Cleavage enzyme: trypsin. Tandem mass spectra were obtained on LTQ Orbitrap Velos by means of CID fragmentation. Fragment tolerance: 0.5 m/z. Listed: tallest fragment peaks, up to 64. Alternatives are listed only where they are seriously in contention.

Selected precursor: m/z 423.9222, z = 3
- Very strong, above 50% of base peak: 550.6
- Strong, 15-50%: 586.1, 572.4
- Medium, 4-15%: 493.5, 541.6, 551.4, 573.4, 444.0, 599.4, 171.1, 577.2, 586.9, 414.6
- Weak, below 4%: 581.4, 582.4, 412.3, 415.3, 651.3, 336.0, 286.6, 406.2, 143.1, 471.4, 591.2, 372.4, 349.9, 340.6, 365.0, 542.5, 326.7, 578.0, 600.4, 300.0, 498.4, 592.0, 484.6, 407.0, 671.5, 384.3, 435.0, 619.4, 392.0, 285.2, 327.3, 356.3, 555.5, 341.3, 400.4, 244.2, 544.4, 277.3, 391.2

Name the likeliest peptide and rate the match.
VANVNTVTVKPK
Match confidence: 0.99

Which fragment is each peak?
372.4: y3
471.4: y4
572.4: y5
444.0: y8++
493.5: y9++
550.6: y10++
586.1: y11++
171.1: b2
599.4: b6
349.9: b7++
541.6: y10-H2O++
581.4: b6-H2O
573.4: y5 isotope
600.4: b6 isotope

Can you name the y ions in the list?
y3, y4, y5, y8, y9, y10 and y11.

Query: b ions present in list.
b2, b6 and b7.

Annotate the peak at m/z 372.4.
It is y3 at m/z 372.4: the last 3 residues (KPK), charge 1+.